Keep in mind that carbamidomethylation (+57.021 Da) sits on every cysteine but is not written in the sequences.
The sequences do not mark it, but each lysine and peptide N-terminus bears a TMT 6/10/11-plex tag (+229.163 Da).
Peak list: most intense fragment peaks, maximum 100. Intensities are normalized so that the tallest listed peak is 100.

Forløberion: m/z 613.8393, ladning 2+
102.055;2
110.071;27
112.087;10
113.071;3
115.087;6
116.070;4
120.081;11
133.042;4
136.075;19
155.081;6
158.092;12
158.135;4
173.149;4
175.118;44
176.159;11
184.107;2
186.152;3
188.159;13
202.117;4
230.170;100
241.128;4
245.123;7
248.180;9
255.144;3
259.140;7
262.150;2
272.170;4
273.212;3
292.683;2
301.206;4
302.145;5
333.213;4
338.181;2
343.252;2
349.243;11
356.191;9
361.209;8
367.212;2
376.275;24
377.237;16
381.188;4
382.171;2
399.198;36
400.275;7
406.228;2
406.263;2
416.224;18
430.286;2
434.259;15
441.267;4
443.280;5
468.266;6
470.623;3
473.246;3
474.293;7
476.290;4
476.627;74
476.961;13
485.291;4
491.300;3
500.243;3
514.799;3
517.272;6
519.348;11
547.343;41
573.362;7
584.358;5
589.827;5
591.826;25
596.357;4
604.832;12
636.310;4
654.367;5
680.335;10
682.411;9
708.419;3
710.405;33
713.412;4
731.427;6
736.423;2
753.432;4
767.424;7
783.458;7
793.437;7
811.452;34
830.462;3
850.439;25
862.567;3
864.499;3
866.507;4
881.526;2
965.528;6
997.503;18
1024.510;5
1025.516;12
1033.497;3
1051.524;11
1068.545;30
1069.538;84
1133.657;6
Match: FGLYTPGSR - 0.99
Modified residues: only the fixed ones
Molecular formula: C54[13C]4H88N13[15N]O15
Error: -1.4 ppm
Share of listed intensity explained: 47%
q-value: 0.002
Protein match: coproporphyrinogen oxidase (NEMVEDRAFT_v1g229388, A7S4S5)
Organism: Nematostella vectensis
Measured neutral mass: 1225.664 Da
Interpreted peaks: cleaved tag (230.170), y1 (175.118), b3 (547.343), y4-NH3 (399.198), b5 (811.452), b4 (710.405), y8 (850.439), immonium Y (136.075), y4 (416.224), b1 (377.237), b2 (434.259), y1-NH3 (158.092), parent-H2O²⁺ (604.832), immonium F (120.081), a1 (349.243), a3 (519.348), immonium R-NH3 (112.087), y6 (680.335), a4 (682.411), a5 (783.458), y5²⁺ (259.140), y2-NH3 (245.123), b5-H2O (793.437), y5 (517.272), b7 (965.528), y3-NH3 (302.145), y5-NH3 (500.243), y2 (262.150), a2 (406.263)

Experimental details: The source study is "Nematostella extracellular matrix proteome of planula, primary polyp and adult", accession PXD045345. Taxon: Nematostella vectensis. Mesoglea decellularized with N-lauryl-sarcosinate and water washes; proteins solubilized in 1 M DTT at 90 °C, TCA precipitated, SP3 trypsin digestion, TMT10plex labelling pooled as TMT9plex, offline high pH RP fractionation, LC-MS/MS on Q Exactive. Conditions of this sample: material: decellularized mesoglea (extracellular matrix). The peptides come from proteins digested with trypsin. Acquisition instrument: Q Exactive.